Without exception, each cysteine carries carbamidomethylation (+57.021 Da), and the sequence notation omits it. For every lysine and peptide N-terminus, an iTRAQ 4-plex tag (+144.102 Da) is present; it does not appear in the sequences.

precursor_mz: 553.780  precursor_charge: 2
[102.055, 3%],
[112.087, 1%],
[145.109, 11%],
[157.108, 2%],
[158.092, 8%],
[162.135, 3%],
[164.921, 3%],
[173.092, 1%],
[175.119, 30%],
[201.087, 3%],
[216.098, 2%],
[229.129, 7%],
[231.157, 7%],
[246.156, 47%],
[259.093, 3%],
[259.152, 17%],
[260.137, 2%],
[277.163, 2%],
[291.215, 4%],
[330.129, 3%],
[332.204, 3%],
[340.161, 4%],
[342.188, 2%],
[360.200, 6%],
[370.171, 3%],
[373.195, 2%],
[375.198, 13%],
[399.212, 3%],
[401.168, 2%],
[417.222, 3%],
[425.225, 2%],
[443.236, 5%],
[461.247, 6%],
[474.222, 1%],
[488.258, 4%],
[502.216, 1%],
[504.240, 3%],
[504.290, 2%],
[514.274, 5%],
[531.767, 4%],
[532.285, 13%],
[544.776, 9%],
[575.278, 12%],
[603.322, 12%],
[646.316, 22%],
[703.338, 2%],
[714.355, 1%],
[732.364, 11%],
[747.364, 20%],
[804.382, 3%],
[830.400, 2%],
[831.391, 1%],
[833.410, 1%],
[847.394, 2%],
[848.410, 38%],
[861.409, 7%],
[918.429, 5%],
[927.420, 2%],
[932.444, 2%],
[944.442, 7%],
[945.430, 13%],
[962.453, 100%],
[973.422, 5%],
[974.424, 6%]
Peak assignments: [(175.119, "y1 +R"), (246.156, "y2 +A"), (375.198, "y3 +E"), (504.240, "y4 +E"), (575.278, "y5 +A"), (646.316, "y6 +A"), (747.364, "y7 +T"), (848.410, "y8 +T"), (259.152, "b1 +N"), (360.200, "b2 +T"), (461.247, "b3 +T"), (532.285, "b4 +A"), (603.322, "b5 +A"), (732.364, "b6 +E"), (861.409, "b7 +E"), (932.444, "b8 +A"), (157.108, "y1-H2O"), (158.092, "y1-NH3"), (229.129, "y2-NH3"), (830.400, "y8-H2O"), (831.391, "y8-NH3"), (342.188, "b2-H2O"), (443.236, "b3-H2O"), (514.274, "b4-H2O"), (714.355, "b6-H2O"), (231.157, "a1"), (332.204, "a2"), (504.290, "a4"), (833.410, "a7"), (544.776, "p-H2O++"), (173.092, "internal TA"), (201.087, "internal AE"), (259.093, "internal EE"), (330.129, "internal AEE"), (401.168, "internal AAEE"), (102.055, "immonium E"), (112.087, "immonium R-NH3"), (145.109, "intact tag")]
Rank 1: NTTAAEEAR
Assignment confidence: almost certain
Not ruled out: none
Mods: only the fixed ones; Calculated monoisotopic mass: 1105.5486 Da; Intensity explained: 65%; Bond coverage: 8 of 8; Source protein: Importin-5 (Ipo5, Q8BKC5); Location: 51-59; Stretches of unproven order: none

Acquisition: Source species: Mus musculus. Experimental condition: material: sperm; itraq mix: Cmtm4 knockout and wild type. The peptides result from digestion with trypsin. Analysis was carried out on Q Exactive.